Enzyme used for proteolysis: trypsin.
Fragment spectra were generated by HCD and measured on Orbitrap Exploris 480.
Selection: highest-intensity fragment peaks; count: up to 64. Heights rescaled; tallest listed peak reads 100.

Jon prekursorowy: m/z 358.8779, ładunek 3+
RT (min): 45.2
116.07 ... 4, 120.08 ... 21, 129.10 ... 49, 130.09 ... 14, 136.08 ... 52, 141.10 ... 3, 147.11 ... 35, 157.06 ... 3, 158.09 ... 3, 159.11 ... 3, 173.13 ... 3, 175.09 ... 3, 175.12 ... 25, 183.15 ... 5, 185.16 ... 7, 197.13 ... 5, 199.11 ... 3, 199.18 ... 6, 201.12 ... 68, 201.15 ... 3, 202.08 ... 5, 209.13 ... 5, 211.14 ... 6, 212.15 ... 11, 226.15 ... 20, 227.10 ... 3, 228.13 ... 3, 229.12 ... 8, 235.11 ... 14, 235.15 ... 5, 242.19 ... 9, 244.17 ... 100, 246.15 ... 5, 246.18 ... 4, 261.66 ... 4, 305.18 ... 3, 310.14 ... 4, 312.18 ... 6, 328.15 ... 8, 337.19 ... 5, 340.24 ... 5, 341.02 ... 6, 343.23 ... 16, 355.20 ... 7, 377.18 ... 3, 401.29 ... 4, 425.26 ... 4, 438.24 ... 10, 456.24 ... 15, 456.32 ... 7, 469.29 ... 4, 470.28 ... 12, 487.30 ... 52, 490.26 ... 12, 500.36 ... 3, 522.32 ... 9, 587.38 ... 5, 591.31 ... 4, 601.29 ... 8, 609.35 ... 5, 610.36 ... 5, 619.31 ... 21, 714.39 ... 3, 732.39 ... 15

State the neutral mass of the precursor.
Neutral mass: 1073.612 Da; formula: (m/z − 1.00728) × 3.

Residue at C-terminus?
Lysine (K)

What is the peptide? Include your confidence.
KPETYLVPK
Confidence: confident, 99%

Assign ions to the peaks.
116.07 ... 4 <?>, 120.08 ... 21 <?>, 129.10 ... 49 <y1-H2O>, 130.09 ... 14 <y1-NH3>, 136.08 ... 52 <immonium Y>, 141.10 ... 3 <?>, 147.11 ... 35 <y1>, 157.06 ... 3 <?>, 158.09 ... 3 <?>, 159.11 ... 3 <?>, 173.13 ... 3 <?>, 175.09 ... 3 <?>, 175.12 ... 25 <?>, 183.15 ... 5 <?>, 185.16 ... 7 <?>, 197.13 ... 5 <int VP>, 199.11 ... 3 <int PE-CO>, 199.18 ... 6 <?>, 201.12 ... 68 <?>, 201.15 ... 3 <?>, 202.08 ... 5 <?>, 209.13 ... 5 <b2-NH3>, 211.14 ... 6 <?>, 212.15 ... 11 <?>, 226.15 ... 20 <b2>, 227.10 ... 3 <int PE>, 228.13 ... 3 <?>, 229.12 ... 8 <?>, 235.11 ... 14 <?>, 235.15 ... 5 <?>, 242.19 ... 9 <?>, 244.17 ... 100 <y2>, 246.15 ... 5 <?>, 246.18 ... 4 <?>, 261.66 ... 4 <?>, 305.18 ... 3 <?>, 310.14 ... 4 <int PET-H2O>, 312.18 ... 6 <?>, 328.15 ... 8 <int PET>, 337.19 ... 5 <b3-H2O>, 340.24 ... 5 <?>, 341.02 ... 6 <?>, 343.23 ... 16 <y3>, 355.20 ... 7 <b3>, 377.18 ... 3 <?>, 401.29 ... 4 <?>, 425.26 ... 4 <?>, 438.24 ... 10 <b4-H2O>, 456.24 ... 15 <b4>, 456.32 ... 7 <y4>, 469.29 ... 4 <?>, 470.28 ... 12 <?>, 487.30 ... 52 <?>, 490.26 ... 12 <?>, 500.36 ... 3 <?>, 522.32 ... 9 <?>, 587.38 ... 5 <?>, 591.31 ... 4 <a5>, 601.29 ... 8 <b5-H2O>, 609.35 ... 5 <?>, 610.36 ... 5 <?>, 619.31 ... 21 <b5>, 714.39 ... 3 <?>, 732.39 ... 15 <b6>

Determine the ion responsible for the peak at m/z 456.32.
You are looking at y4 at m/z 456.32, which corresponds to the last 4 residues (LVPK), charge 1+.